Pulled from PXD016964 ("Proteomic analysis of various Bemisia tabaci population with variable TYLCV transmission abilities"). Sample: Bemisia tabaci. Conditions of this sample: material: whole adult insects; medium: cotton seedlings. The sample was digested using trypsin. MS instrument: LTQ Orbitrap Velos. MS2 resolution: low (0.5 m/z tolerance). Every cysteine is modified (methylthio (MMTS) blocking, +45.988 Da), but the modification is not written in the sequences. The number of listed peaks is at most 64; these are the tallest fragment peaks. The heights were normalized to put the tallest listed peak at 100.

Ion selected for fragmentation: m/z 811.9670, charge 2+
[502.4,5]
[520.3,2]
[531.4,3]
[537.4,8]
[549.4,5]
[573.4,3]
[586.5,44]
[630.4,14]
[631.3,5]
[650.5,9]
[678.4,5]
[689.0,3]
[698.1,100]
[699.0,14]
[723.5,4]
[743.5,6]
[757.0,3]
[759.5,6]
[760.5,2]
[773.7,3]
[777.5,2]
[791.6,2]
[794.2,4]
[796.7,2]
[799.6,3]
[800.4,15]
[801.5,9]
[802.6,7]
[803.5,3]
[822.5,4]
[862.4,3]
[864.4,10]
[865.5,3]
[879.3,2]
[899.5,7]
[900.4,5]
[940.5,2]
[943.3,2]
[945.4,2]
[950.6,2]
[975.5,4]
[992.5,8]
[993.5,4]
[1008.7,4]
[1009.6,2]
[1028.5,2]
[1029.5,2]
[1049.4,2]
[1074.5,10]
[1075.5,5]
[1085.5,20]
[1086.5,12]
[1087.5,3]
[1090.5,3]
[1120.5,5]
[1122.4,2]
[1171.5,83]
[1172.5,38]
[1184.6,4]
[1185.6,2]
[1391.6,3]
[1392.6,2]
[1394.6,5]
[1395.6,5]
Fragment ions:
  678.4 y6
  777.5 y7 +V
  864.4 y8 +S
  1171.5 y11 +PPI
  586.5 y11 2+
  650.5 y12 2+ +K
  549.4 b5
  1074.5 y10 or b10-H2O
  865.5 y8 13C
  1172.5 y11 13C
Hits:
  (-17.03)-QLVKPPISVFGLEGR (95%)
Formula: C76H123N19O20 | Precursor mass error: +0.2 ppm | Intensity explained: 37% | Bonds covered: 6 of 14 | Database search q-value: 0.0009 | Source protein: Oligomycin sensitivity conferral protein (BEMITA_LOCUS4477, A0A9P0A8A5)